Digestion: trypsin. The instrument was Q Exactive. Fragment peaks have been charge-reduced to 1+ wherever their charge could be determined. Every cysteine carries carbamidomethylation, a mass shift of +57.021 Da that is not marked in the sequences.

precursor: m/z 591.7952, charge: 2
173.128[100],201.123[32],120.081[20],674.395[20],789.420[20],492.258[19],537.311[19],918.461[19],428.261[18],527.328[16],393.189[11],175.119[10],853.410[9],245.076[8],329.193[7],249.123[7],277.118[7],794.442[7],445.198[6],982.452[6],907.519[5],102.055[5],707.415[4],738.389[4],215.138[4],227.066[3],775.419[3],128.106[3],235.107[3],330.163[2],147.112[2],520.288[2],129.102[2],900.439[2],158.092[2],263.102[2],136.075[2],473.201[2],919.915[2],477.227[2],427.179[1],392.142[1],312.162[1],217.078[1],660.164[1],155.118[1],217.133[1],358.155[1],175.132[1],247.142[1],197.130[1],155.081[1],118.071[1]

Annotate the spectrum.
y1: 175.119
y3: 393.189
y4: 492.258
y6: 738.389
y7: 853.410
y8: 982.452
b2: 201.123
b3: 330.163
b4: 445.198
y1-NH3: 158.092
y3-CH4SO: 329.193
y4-CH4SO: 428.261
y5-CH4SO: 527.328
y6-CH4SO: 674.395
y7-CH4SO: 789.420
y8-CH4SO: 918.461
b3-H2O: 312.162
b4-H2O: 427.179
a2: 173.128
int. ED-H2O: 227.066
int. DF-CO: 235.107
int. ED: 245.076
int. FV: 247.142
int. DF: 263.102
int. EDF: 392.142
E immonium: 102.055
F immonium: 120.081

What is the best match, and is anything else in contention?
SLEDFVVAM[+15.9949]R
Chance of being right: 99%